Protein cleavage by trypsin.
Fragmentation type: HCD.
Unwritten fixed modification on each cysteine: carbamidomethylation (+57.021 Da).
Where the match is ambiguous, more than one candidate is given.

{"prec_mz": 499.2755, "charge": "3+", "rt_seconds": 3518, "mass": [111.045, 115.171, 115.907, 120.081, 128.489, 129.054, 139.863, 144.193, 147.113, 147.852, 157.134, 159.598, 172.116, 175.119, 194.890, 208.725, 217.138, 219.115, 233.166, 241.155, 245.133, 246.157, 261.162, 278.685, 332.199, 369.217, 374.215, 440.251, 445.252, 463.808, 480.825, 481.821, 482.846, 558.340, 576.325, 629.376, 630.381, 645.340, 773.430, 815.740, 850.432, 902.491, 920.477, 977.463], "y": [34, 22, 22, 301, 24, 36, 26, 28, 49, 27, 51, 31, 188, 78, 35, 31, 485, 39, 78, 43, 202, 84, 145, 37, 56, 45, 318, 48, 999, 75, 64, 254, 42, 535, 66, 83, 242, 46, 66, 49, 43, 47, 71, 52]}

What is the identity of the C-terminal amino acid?
Arginine, written R.

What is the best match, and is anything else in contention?
MILFAFGSALAQAR [0.99]

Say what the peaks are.
445.25	y4
558.34	y5
217.14	a2
374.22	y3
120.08	imm. F
245.13	b2
261.16	LF internal
246.16	y2
629.38	y6
233.17	LF-CO internal
175.12	y1
773.43	y8
576.33	b5
332.20	LFA internal
902.49	y9-H2O
219.12	FA internal

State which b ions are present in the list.
b2 and b5.

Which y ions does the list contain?
y1, y2, y3, y4, y5, y6 and y8.